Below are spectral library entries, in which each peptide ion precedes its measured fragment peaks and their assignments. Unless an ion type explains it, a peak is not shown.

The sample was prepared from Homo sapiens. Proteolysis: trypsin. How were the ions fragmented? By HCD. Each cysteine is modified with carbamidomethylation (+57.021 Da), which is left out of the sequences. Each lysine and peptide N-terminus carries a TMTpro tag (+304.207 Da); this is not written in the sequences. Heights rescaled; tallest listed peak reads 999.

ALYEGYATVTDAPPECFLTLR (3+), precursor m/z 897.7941
(120.080,106) = immonium F
(136.075,999) = immonium Y
(173.092,62) = AT internal
(173.128,97) = TV-CO internal
(175.119,171) = y1+
(199.107,110) = PE-CO internal
(201.123,94) = TV internal
(217.082,68) = TD internal
(227.102,230) = PE internal
(270.108,59) = TDA-H2O internal
(288.119,53) = TDA internal
(305.214,103) = cleaved tag
(376.250,200) = b1+
(387.132,74) = PEC internal
(489.334,281) = b2+
(518.266,56) = y8++
(566.792,257) = y9++
(649.401,54) = y5+
(652.397,328) = b3+
(781.438,279) = b4+
(809.432,163) = y6+
(838.460,793) = b5+
(938.474,83) = y7+
(973.530,88) = a6+
(1001.523,229) = b6+
(1035.525,209) = y8+
(1072.559,876) = b7+
(1132.578,690) = y9+
(1155.598,143) = b8-H2O+
(1173.608,73) = b8+
(1203.616,294) = y10+
(1318.639,122) = y11+
(1419.691,161) = y12+
Conf.: 0.99

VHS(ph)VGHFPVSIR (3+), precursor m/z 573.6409
(120.081,221) = immonium F
(175.119,433) = y1+
(305.214,389) = cleaved tag
(305.685,99) = b3-H3PO4++
(404.281,240) = b1+
(452.259,329) = b6-H3PO4++
(525.792,101) = b7-H3PO4++
(540.980,612) = precursor-H3PO4+++
(571.354,999) = y5+
(609.329,132) = y11-H3PO4++
(718.422,397) = y6+
(766.452,195) = b5-H3PO4+
(912.502,149) = y8+
Conf.: 0.99

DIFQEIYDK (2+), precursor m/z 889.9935
(120.080,488) = immonium F
(136.075,194) = immonium Y
(258.107,57) = QE internal
(276.133,82) = FQ internal
(305.213,278) = cleaved tag
(420.240,999) = b1+
(451.318,834) = y1+
(505.329,98) = a2+
(533.323,377) = b2+
(566.345,246) = y2+
(652.398,116) = a3+
(680.391,272) = b3+
(729.408,430) = y3+
(780.455,88) = a4+
(808.449,381) = b4+
(842.492,276) = y4+
(880.988,96) = precursor-H2O++
(881.478,83) = precursor-NH3++
(909.498,100) = a5+
(937.492,702) = b5+
(971.533,135) = y5+
(1050.575,391) = b6+
(1099.595,104) = y6+
(1213.639,154) = b7+
(1246.659,220) = y7+
(1328.664,321) = b8+
(1359.741,111) = y8+
Conf.: 0.99

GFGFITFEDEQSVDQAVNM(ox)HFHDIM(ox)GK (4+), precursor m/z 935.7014
(120.080,999) = immonium F
(221.128,115) = TF-CO internal
(227.066,64) = ED-H2O internal
(244.092,80) = DQ internal
(245.076,151) = ED internal
(249.123,95) = TF internal
(305.213,161) = cleaved tag
(362.236,60) = b1+
(392.145,88) = FED internal
(451.318,593) = y1+
(493.192,69) = TFED internal
(508.339,185) = y2+
(509.303,67) = b2+
(566.325,278) = b3+
(591.377,93) = y3-CH4SO+
(685.397,159) = a4+
(704.462,75) = y4-CH4SO+
(713.392,679) = b4+
(783.377,70) = y10++
(798.481,77) = a5+
(826.476,481) = b5+
(883.490,73) = y5+
(909.515,143) = b6-H2O+
(927.523,344) = b6+
(956.544,89) = y6-CH4SO+
(957.973,96) = y14-CH4SO++
(989.975,87) = y14++
(990.474,126) = y14++ isotope
(1020.541,101) = y6+
(1083.025,77) = y16++
(1103.613,58) = y7-CH4SO+
(1203.633,92) = b8+
(1318.661,85) = b9+
(1447.698,89) = b10+
Conf.: 0.99